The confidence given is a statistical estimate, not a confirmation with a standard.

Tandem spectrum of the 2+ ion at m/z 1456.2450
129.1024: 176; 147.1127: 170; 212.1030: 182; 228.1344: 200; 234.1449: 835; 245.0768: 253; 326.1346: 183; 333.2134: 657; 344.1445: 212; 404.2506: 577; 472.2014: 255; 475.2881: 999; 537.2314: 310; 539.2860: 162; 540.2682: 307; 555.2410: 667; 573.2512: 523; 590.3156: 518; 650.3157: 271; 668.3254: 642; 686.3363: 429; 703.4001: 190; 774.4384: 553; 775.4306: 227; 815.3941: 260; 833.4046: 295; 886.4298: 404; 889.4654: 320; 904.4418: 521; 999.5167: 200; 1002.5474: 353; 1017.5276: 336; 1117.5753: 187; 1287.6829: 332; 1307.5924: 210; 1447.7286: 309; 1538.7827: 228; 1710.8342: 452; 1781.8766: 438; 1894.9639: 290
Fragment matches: 475.29 y5, 234.14 y2, 555.24 b5-H2O, 333.21 y3, 668.33 b6-H2O, 404.25 y4, 774.44 y8, 573.25 b5, 904.44 b8, 590.32 y6, 1710.83 y17, 1781.88 y18, 686.34 b6, 886.43 b8-H2O, 1002.55 y10, 1017.53 b9, 1287.68 y13, 889.47 y9, 1447.73 p-NH3++, 833.40 b7, 1894.96 y19, 815.39 b7-H2O, 472.20 b4, 245.08 b2, 1538.78 y15, 344.14 b3, 228.13 int VQ, 999.52 b9-H2O, 703.40 y7, 1117.58 y11, 326.13 b3-H2O, 129.10 y1-H2O, 147.11 y1
Proposed sequence: EDVQTLFALLAGDNHGLDIDALDAAVSK
Confidence: 99%
Mods: none
Elemental formula: C127H203N33O45
Calculated monoisotopic mass: 2910.4611 Da
Matched intensity: 89%
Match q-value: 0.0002
Neutral mass: 2910.475 Da
Order taken from the database: E1-D2, G12-D13, N14-H15, G16-L17

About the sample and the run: The enzyme used for digestion was trypsin. The instrument was Q Exactive.